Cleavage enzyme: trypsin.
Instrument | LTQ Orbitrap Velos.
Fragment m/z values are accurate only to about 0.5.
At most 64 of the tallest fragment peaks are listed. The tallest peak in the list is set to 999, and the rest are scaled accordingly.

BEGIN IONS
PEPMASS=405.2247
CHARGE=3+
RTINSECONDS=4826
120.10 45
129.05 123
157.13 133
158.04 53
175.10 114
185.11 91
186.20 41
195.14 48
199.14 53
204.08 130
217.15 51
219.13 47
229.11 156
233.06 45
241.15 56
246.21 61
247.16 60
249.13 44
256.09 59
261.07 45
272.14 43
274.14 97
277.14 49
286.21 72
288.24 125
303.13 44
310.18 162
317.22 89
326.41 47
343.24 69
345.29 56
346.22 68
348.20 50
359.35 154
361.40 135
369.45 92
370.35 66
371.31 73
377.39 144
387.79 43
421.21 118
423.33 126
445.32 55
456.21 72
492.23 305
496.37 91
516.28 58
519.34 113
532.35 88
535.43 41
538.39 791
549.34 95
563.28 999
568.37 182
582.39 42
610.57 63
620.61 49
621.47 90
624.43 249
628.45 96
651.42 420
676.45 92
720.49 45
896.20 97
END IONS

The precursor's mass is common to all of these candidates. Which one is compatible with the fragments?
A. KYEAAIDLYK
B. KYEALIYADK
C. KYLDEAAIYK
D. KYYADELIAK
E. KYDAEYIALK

Option: A; peptide: KYEAAIDLYK. Series b and y, matched ions: 11 for A, 7 for B, 5 for C, 0 for D and 1 for E.

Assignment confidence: secure
Peaks accounted for:
y1-H2O	129.05
b2-H2O	274.14
y2	310.18
y5-H2O++	317.22
y5++	326.41
b3	421.21
y3	423.33
b4	492.23
y4	538.39
b5	563.28
y5	651.42
b6	676.45